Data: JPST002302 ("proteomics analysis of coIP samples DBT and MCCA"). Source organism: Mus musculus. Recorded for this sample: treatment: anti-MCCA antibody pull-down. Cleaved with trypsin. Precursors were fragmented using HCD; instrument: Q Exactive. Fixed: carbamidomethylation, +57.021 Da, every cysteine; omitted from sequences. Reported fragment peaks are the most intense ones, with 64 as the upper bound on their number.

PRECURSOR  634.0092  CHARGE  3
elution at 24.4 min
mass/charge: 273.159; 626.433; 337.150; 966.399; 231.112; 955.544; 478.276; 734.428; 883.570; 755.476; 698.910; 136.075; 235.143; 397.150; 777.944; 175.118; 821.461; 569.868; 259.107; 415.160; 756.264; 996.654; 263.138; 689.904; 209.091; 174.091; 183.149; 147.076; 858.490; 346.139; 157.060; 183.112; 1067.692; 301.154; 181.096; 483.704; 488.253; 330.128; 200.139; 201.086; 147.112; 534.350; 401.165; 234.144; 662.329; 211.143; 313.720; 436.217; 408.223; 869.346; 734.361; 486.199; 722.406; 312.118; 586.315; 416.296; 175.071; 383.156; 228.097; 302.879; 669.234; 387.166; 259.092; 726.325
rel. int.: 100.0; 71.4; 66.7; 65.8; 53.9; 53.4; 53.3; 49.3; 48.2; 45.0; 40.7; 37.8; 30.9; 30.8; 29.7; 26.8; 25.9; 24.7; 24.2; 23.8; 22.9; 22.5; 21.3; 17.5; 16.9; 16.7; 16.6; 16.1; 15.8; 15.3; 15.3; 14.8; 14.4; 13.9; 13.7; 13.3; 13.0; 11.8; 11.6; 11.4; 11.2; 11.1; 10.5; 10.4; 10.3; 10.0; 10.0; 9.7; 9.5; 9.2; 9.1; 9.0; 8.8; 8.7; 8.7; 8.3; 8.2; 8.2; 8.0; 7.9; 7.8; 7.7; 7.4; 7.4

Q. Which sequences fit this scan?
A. [Gln->pyro-Glu]-QFSSAEEAALKEPIIKR, near certain, 99%

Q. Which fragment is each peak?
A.
y5: 626.433
a2: 231.112
y13(2+): 734.428
y7: 883.570
y6: 755.476
y12(2+): 698.910
y14(2+): 777.944
y1: 175.118
y15(2+): 821.461
y10(2+): 569.868
b2: 259.107
b4-H2O: 415.160
y8: 996.654
y12-H2O(2+): 689.904
int PI-CO: 183.149
int SS-CO: 147.076
b3: 346.139
int SS-H2O: 157.060
y9: 1067.692
int AEE: 330.128
y3-NH3(2+): 200.139
int AE: 201.086
y9(2+): 534.350
int AEEA: 401.165
int PI: 211.143
y5(2+): 313.720
b5-H2O: 486.199
int AEE-H2O: 312.118
y3: 416.296
int SS: 175.071
int EE: 259.092

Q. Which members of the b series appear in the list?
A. b2 and b3.